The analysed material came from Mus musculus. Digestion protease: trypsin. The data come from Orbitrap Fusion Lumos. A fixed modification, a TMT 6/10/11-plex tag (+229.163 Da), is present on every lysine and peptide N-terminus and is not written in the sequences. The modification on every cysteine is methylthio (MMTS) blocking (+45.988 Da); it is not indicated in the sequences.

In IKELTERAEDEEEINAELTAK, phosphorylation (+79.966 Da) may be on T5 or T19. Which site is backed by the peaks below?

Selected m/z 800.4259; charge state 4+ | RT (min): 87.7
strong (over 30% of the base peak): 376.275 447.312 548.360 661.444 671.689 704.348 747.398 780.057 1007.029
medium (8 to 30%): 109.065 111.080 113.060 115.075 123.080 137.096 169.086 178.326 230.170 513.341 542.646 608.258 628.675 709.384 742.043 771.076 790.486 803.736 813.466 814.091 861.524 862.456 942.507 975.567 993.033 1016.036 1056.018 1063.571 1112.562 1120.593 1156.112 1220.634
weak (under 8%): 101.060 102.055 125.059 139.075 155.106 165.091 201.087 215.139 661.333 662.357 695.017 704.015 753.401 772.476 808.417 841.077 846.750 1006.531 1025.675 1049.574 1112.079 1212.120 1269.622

It is on T5, making the peptide IKELT(ph)ERAEDEEEINAELTAK. y(3)+ at 548.360, y(4)+ at 661.444 and b(13)+++ at 704.348 will fit T5 but will not fit T19.

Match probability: 99%
Interpreted peaks:
- y(1)+, 376.275
- y(2)+, 447.312
- y(3)+, 548.360
- y(4)+, 661.444
- y(5)+, 790.486
- y(6)+, 861.524
- y(7)+, 975.567
- b(10)++, 862.456
- b(12)+++, 661.333
- b(13)++, 1056.018
- b(13)+++, 704.348
- b(14)++, 1112.562
- b(14)+++, 742.043
- b(15)+++, 780.057
- b(16)+++, 803.736
- b(17)++, 1269.622
- b(17)+++, 846.750
- y(5)-H2O+, 772.476
- b(5)-H3PO4+, 1025.675
- b(5)-H3PO4++, 513.341
- b(10)-H3PO4++, 813.466
- b(12)-H3PO4++, 942.507
- b(13)-H3PO4++, 1007.029
- b(14)-H3PO4++, 1063.571
- b(15)-H3PO4++, 1120.593
- b(16)-H3PO4++, 1156.112
- b(17)-H3PO4++, 1220.634
- int. AE, 201.087
- int. LT, 215.139
- imm(E), 102.055
- intact tag, 230.170